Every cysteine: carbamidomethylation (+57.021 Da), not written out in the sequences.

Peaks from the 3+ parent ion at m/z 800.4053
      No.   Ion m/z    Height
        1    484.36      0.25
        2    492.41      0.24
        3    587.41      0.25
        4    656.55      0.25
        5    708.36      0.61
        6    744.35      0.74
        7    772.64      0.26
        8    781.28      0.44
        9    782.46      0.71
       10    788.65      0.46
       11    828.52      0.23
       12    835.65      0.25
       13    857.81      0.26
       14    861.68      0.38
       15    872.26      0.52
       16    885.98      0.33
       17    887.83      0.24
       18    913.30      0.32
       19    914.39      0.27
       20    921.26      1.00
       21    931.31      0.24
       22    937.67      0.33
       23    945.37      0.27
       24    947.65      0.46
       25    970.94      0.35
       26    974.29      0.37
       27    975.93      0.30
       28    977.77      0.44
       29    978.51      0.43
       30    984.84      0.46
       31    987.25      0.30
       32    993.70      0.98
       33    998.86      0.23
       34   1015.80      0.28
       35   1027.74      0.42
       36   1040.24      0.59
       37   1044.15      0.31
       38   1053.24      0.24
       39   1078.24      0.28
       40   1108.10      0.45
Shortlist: {"NGLEPTEVANFLEQLSTEIER[Label:13C(6)15N(4)]": "low"}
Annotated peaks:
- 744.35: y6
- 828.52: b15^2
- 872.26: b16^2
- 945.37: y16^2
- 987.25: b18^2
- 993.70: y17^2
- 1108.10: b20^2

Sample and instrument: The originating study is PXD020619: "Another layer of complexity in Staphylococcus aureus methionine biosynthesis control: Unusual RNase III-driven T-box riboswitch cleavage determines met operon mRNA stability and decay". Sample species: Staphylococcus aureus subsp. aureus str. Newman. For digestion, trypsin was used. Fragmented using CID. MS2 resolution: low (0.5 m/z tolerance).